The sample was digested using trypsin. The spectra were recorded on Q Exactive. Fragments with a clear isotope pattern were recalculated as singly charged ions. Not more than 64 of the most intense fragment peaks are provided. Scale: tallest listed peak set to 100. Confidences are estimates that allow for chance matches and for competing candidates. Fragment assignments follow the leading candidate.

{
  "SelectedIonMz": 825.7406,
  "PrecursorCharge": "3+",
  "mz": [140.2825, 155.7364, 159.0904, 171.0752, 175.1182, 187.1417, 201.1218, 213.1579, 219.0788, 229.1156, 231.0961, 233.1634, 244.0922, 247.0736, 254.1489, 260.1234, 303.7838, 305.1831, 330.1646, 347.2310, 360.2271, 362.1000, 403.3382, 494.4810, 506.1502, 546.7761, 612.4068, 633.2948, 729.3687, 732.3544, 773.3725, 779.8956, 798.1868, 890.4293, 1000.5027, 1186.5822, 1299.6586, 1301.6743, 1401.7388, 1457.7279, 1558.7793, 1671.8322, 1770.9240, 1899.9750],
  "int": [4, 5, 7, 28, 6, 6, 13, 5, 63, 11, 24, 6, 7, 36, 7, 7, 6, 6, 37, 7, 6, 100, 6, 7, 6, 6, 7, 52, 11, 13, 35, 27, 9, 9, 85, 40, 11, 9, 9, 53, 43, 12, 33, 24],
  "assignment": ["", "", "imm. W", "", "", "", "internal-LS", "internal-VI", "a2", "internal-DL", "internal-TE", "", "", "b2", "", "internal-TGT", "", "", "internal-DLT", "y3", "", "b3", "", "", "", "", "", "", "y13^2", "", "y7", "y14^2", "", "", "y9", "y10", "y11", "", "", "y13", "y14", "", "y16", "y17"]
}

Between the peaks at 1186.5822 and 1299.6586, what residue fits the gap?
Gap: 113.0764 | Match: leucine or isoleucine (L/I) | Residue mass: 113.0841

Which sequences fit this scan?
  DMDLTEVITGTLWNLSSHDSIK (prob. 99%)

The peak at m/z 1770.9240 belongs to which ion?
The annotation at m/z 1770.9240 is y16, which stands for the last 16 residues (VITGTLWNLSSHDSIK), charge 1+.

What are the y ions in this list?
y3, y7, y9, y10, y11, y13, y14, y16 and y17.

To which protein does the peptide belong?
Catenin delta-1 (CTNND1, O60716), residues 465 to 486.

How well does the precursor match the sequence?
A theoretical m/z of 825.7406 puts the error at 0.0 ppm.